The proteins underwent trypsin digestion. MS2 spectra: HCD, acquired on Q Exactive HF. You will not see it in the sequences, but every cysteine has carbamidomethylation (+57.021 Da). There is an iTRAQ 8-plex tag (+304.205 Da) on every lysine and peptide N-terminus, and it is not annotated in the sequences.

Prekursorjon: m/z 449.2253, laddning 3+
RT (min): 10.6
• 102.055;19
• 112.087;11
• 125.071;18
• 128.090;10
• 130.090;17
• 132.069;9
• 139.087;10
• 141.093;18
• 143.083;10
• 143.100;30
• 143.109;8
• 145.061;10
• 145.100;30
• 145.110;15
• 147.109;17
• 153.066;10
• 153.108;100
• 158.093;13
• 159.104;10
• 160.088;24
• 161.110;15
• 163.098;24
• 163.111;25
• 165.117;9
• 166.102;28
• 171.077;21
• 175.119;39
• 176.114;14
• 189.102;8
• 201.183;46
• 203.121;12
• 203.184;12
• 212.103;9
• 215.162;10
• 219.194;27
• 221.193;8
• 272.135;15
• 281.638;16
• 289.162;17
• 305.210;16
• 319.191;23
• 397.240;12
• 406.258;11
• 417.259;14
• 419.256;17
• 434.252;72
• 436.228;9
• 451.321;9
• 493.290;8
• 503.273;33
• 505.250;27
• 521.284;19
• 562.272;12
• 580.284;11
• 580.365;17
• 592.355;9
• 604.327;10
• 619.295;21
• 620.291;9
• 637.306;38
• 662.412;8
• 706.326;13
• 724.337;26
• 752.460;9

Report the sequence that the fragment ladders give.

The neutral mass is 1344.654 Da for the 3+ precursor at m/z 449.2253.

The y series goes from the C-terminus, and its starting value is water plus a proton (19.018):
y1 175.119: +156.101 = R
y2 289.162: +114.043 = N
y3 436.228: +147.066 = F
y5 580.284: +144.056 = a gap (could be G + S, in either order)
y6 637.306: +57.022 = G
y7 724.337: +87.031 = S
What is left from the last y ion to MH+: 621.32 = a gap (could be M + W, after taking off the terminal +304.21, in either order)

The b-ion series, read from the N-terminus, with a start of 1.007 (one proton):
b1 434.252: +433.245 = E with the terminal +304.21
b2 521.284: +87.032 = S

Given the precursor mass, the b ion at 521.284 and the y ion at 724.337 break bonds that are 101.05 apart: T

These steps get as far as ESTSG[144.056 Da]FNR, leaving the gaps open.

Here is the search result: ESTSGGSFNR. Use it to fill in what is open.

Gap 144.056 -> GS (144.053)
Its calculated mass is 1344.658 Da, and the precursor gives 1344.654.

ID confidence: confident
Interpreted peaks: 175.119 -> y1; 289.162 -> y2; 436.228 -> y3; 580.284 -> y5; 637.306 -> y6; 724.337 -> y7; 434.252 -> b1; 521.284 -> b2; 158.093 -> y1-NH3; 272.135 -> y2-NH3; 505.250 -> y4-H2O; 562.272 -> y5-H2O; 281.638 -> y5-H2O^2; 619.295 -> y6-H2O; 706.326 -> y7-H2O; 503.273 -> b2-H2O; 604.327 -> b3-H2O; 406.258 -> a1; 493.290 -> a2; 102.055 -> E immonium; 112.087 -> R-NH3 immonium